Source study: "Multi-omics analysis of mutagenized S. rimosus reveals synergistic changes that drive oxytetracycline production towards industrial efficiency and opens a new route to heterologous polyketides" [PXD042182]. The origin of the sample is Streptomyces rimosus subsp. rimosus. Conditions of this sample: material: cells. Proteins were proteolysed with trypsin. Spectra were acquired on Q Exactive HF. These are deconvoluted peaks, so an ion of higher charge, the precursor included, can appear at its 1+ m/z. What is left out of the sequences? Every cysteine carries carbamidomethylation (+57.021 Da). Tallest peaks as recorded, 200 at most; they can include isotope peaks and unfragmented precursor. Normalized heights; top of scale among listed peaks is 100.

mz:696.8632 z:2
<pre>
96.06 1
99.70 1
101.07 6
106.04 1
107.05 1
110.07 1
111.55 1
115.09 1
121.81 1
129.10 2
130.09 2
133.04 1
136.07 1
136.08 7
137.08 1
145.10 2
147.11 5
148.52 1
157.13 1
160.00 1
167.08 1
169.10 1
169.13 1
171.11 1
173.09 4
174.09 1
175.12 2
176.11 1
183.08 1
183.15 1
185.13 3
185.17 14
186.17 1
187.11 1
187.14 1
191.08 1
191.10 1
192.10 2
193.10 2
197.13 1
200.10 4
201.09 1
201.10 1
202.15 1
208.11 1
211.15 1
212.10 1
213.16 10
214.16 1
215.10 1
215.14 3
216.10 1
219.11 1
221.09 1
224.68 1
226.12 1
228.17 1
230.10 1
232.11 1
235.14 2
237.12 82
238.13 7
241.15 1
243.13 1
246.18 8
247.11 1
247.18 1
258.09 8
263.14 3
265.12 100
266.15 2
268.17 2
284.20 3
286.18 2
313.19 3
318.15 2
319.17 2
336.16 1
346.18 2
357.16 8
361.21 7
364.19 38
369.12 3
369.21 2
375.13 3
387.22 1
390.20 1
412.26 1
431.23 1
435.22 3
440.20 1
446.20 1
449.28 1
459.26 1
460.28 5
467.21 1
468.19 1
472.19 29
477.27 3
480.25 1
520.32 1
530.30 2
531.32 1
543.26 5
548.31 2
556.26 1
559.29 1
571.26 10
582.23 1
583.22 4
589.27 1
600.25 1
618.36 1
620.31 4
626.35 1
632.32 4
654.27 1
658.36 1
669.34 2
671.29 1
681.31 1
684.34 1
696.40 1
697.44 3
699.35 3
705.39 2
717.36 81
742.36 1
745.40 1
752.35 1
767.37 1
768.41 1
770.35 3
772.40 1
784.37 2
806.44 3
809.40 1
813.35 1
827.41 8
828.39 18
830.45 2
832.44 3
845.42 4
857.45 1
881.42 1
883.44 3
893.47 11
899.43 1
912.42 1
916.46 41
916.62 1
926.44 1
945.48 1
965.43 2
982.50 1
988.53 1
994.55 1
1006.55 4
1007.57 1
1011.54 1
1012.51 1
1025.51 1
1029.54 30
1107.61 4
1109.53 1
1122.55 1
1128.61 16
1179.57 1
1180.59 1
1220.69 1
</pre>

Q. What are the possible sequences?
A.
#1 TYVIAQPCVDVK [99%]

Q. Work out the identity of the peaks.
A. 147.11 -> y1 | 246.18 -> y2 | 361.21 -> y3 | 460.28 -> y4 | 620.31 -> y5 | 717.36 -> y6 | 845.42 -> y7 | 916.46 -> y8 | 1029.54 -> y9 | 1128.61 -> y10 | 265.12 -> b2 | 364.19 -> b3 | 477.27 -> b4 | 548.31 -> b5 | 129.10 -> y1-18 | 130.09 -> y1-17 | 228.17 -> y2-18 | 699.35 -> y6-18 | 827.41 -> y7-18 | 828.39 -> y7-17 | 899.43 -> y8-17 | 1011.54 -> y9-18 | 1012.51 -> y9-17 | 247.11 -> b2-18 | 346.18 -> b3-18 | 459.26 -> b4-18 | 530.30 -> b5-18 | 658.36 -> b6-18 | 237.12 -> a2 | 449.28 -> a4 | 520.32 -> a5 | 157.13 -> int(IA-28) | 185.13 -> int(IA) | 185.17 -> int(VI-28) | 187.11 -> int(VD-28) | 200.10 -> int(AQ) | 213.16 -> int(VI) | 215.10 -> int(VD) | 226.12 -> int(QP) | 230.10 -> int(PC-28) | 235.14 -> int(YV-28) | 258.09 -> int(PC) | 263.14 -> int(YV) | 284.20 -> int(VIA) | 313.19 -> int(IAQ) | 357.16 -> int(PCV) | 375.13 -> int(CVD) | 412.26 -> int(VIAQ) | 472.19 -> int(PCVD) | 571.26 -> int(PCVDV) | 101.07 -> imm(Q) | 133.04 -> imm(C(cam)) | 136.08 -> imm(Y) | 137.08 -> imm(Y) isotope | 186.17 -> int(VI-28) isotope | 201.10 -> int(AQ) isotope | 214.16 -> int(VI) isotope | 238.13 -> a2 isotope | 247.18 -> y2 isotope

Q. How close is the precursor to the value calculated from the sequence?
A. The error is 0.0 ppm, given a calculated m/z of 696.8632.

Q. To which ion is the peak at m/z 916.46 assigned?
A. Ion: y8. m/z: 916.46. Corresponds to the last 8 residues (AQPCVDVK), charge 1+.

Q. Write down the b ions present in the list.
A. b2, b3, b4 and b5.